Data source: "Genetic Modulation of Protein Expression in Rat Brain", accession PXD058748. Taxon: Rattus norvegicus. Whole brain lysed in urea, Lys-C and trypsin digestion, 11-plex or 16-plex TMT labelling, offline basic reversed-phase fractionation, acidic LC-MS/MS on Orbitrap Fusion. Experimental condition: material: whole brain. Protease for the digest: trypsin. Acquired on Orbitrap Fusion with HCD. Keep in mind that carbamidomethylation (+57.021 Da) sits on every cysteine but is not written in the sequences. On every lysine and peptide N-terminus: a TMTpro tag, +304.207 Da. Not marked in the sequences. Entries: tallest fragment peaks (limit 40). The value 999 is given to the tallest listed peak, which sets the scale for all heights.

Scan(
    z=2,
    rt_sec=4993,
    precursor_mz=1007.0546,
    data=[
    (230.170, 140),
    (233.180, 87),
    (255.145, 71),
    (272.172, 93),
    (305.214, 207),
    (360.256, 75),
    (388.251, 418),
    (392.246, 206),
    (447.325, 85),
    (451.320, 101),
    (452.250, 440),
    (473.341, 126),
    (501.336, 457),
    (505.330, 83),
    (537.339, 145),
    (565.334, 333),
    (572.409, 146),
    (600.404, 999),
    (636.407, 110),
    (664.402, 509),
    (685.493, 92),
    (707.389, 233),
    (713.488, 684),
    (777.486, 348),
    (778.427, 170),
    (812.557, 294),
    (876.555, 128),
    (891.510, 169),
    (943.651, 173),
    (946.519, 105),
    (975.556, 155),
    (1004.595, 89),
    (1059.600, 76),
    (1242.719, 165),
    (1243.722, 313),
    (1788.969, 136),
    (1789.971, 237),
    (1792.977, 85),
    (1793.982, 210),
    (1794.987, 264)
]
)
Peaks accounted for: y2-NH3 255.15 | y2 272.17 | cleaved tag 305.21 | b1 392.25 | b2 505.33 | b4 707.39 | b5 778.43 | b6 891.51 | b7 1004.60 | y11-CH4SO 1242.72
Match: SLSDALISLQM[+15.9949]VYPR, probability 0.90
Modifications: oxidation on M11
Formula: C83[13C]7H150N20[15N]2O27S
Theoretical neutral mass: 2012.0937 Da
Error: +0.5 ppm
Bonds covered: 7 of 14
From protein: Nck-associated protein 1 (Nckap1, P55161)
Protein positions: 202-216
Measured neutral mass: 2012.095 Da